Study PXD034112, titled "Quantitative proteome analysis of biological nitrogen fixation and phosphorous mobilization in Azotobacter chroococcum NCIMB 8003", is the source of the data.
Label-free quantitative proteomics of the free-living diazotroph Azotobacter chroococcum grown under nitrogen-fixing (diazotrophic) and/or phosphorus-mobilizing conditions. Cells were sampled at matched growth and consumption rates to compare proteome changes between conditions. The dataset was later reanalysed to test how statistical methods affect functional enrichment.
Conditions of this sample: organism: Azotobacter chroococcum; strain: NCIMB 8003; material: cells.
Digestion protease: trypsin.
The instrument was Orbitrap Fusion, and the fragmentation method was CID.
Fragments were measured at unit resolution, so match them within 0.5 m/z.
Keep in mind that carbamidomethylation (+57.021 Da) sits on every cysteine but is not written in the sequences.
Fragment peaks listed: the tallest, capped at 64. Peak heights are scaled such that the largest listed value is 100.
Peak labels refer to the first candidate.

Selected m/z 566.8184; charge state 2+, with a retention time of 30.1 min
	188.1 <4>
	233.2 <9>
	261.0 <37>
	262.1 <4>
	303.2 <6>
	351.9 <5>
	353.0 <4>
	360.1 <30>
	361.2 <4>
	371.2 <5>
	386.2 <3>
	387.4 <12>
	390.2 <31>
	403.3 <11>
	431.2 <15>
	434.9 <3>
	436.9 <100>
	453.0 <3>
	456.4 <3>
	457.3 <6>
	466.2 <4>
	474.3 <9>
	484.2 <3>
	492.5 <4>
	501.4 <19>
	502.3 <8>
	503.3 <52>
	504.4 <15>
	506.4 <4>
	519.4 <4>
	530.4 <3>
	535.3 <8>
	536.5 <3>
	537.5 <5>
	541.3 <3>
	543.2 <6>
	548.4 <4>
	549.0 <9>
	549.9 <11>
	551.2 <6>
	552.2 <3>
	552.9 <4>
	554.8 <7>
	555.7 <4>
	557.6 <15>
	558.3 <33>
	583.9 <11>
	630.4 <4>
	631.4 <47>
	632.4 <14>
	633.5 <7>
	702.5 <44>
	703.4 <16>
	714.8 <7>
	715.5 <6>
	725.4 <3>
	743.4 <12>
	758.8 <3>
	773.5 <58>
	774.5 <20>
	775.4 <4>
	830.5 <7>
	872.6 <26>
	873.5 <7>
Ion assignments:
303.2 y3 +GAR
390.2 y4 +S
503.3 y5 +L
631.4 y6 +K
702.5 y7 +A
773.5 y8 +A
387.4 y8^2
872.6 y9 +V
436.9 y9^2
501.4 y10^2 +E
261.0 b2 +ME
360.1 b3 +V
431.2 b4 +A
630.4 b6 +AK
743.4 b7 +L
830.5 b8 +S
484.2 b5-H2O
725.4 b7-H2O
233.2 a2
403.3 a4
474.3 a5
715.5 a7
361.2 b3 isotope
504.4 y5 isotope
632.4 y6 isotope
703.4 y7 isotope
774.5 y8 isotope
873.5 y9 isotope
Peptide matches: {"MEVAAKLSGAR": "very high, 99%"}
Molecular formula: C47H85N15O15S
Calculated mass: 1131.6070 Da
Matched intensity: 74%
Bonds covered: 8 of 10
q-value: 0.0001
Precursor neutral mass: 1131.622 Da
Residues the ladder does not order: G9-R11